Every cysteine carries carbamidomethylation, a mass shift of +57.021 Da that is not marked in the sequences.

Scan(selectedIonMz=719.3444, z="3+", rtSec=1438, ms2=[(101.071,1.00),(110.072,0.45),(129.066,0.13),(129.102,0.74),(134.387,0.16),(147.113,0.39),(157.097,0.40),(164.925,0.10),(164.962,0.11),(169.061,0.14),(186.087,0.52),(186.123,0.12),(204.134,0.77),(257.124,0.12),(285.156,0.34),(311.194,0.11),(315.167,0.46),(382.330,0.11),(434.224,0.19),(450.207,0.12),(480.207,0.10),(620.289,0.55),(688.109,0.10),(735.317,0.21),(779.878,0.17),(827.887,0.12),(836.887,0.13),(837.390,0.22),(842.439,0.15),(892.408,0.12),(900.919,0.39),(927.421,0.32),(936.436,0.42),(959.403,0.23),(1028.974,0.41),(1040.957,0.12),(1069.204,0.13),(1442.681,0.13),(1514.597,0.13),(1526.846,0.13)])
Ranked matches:
1. VGQAQDILRTDSHDGETEGK [secure]
Mods: none
Calculated mass: 2155.0142 Da
Matched intensity: 81%
Backbone bonds with an ion: 11 of 19
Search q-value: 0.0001
Protein match: Docking protein 1 (Dok1, P97465)
Location: 258-277
Precursor neutral mass: 2155.011 Da
Stretches of unproven order: D6-D11, S12-H13, G15-E16, T17-E18
Identified fragments:
  101.07 immonium Q
  110.07 immonium H
  129.10 a2
  147.11 y1
  157.10 b2
  186.09 internal GQ
  186.12 y2-18
  204.13 y2
  257.12 internal GQA
  285.16 b3
  315.17 y3-18
  434.22 y4
  480.21 y9^2
  620.29 y6
  735.32 y7
  827.89 y15-18^2
  836.89 y15^2
  837.39 y15^2 M+1
  892.41 y16-17^2
  900.92 y16^2
  927.42 y17-18^2
  936.44 y17^2
  959.40 y9
  1028.97 y19^2

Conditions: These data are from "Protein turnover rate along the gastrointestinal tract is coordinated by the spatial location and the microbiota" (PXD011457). This sample is of Mus musculus origin. Conditions of this sample: fraction: SAX fraction pH 3. The proteins were cleaved with trypsin. Method used for fragmentation: HCD.